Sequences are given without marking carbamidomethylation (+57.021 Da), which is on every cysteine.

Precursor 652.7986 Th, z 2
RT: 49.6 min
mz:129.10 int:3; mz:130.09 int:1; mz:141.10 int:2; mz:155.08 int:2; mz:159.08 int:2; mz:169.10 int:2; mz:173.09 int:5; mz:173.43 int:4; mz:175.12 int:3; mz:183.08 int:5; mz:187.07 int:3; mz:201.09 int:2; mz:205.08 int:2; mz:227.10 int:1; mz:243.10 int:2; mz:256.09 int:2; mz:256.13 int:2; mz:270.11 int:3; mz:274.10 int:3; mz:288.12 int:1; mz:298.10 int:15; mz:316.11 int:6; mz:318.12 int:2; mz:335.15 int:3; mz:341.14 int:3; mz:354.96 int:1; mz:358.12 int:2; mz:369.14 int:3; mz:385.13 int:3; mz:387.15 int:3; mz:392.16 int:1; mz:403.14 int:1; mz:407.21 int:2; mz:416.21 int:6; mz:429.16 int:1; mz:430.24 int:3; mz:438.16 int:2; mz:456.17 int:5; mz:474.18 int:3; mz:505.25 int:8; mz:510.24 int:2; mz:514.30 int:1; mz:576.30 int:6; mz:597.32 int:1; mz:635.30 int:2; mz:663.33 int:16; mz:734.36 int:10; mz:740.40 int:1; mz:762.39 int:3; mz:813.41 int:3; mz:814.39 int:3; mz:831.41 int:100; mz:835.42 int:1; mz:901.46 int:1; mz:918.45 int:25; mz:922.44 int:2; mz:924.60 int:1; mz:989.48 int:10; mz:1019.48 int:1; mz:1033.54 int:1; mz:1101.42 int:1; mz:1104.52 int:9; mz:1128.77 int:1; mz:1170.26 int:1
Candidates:
#1 EADASPASAGICR 99%
Modifications: only the fixed ones; Formula: C51H85N17O21S; Calculated mass: 1303.5827 Da; Intensity explained: 83%; Backbone bonds with an ion: 10 of 12; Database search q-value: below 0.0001; Organism: Homo sapiens
Identified fragments: 175.12 (y1); 335.15 (y2); 505.25 (y4); 576.30 (y5); 663.33 (y6); 734.36 (y7); 831.41 (y8); 416.21 (y8²⁺); 918.45 (y9); 989.48 (y10); 1104.52 (y11); 201.09 (b2); 316.11 (b3); 387.15 (b4); 474.18 (b5); 318.12 (y2-NH3); 813.41 (y8-H2O); 814.39 (y8-NH3); 407.21 (y8-H2O²⁺); 183.08 (b2-H2O); 298.10 (b3-H2O); 369.14 (b4-H2O); 456.17 (b5-H2O); 173.09 (a2); 288.12 (a3); 141.10 (internal PA-CO); 159.08 (internal AS); 169.10 (internal PA); 187.07 (internal AD); 256.09 (internal DAS-H2O); 256.13 (internal ASP); 274.10 (internal DAS)

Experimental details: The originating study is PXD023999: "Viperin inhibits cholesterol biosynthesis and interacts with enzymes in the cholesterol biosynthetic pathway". Sample source (organism): Homo sapiens. enzyme=trypsin. Instrument: Orbitrap Fusion (fragmentation by HCD).